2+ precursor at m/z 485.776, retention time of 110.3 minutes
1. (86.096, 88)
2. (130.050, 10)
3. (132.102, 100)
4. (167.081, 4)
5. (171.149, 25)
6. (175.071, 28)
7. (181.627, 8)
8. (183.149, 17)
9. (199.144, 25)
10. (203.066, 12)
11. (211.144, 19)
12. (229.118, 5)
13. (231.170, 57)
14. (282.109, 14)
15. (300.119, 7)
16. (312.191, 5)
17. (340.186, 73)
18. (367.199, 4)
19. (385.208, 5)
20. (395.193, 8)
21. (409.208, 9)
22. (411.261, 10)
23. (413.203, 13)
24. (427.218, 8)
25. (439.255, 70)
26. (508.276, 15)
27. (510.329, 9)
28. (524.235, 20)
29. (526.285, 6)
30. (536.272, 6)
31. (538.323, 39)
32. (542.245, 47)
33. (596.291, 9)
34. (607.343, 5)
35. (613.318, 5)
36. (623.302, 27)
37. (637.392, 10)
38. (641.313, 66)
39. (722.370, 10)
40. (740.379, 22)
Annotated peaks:
132.102: y1
231.170: y2
203.066: b2
300.119: b3
413.203: b4
542.245: b5
641.313: b6
740.379: b7
282.109: b3-H2O
395.193: b4-H2O
524.235: b5-H2O
623.302: b6-H2O
722.370: b7-H2O
175.071: a2
385.208: a4
613.318: a6
171.149: int. VV-CO
183.149: int. PL-CO
199.144: int. VV
211.144: int. PL
229.118: int. EV
340.186: int. PLE
427.218: int. SPLE
439.255: int. PLEV
538.323: int. PLEVV
637.392: int. PLEVVV
86.096: L/I immonium
Peptide matches:
1) DSPLEVVVL, probability 99%
Calculated monoisotopic mass: 969.5383 Da | Cleavages seen: 7 of 8 | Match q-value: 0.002 | Precursor neutral mass: 969.537 Da | Termini: one end was not made by the enzyme | Order taken from the database: D1-S2

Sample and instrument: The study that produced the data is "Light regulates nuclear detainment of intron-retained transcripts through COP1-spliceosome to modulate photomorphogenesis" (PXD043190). Sample source (organism): Arabidopsis thaliana. Recorded for this sample: genotype: DCS2 overexpression (YFP tag); treatment: immunoprecipitation bait DCS2 (YFP tag). The enzyme used for digestion was trypsin. Precursors were fragmented using HCD; instrument: Orbitrap Fusion.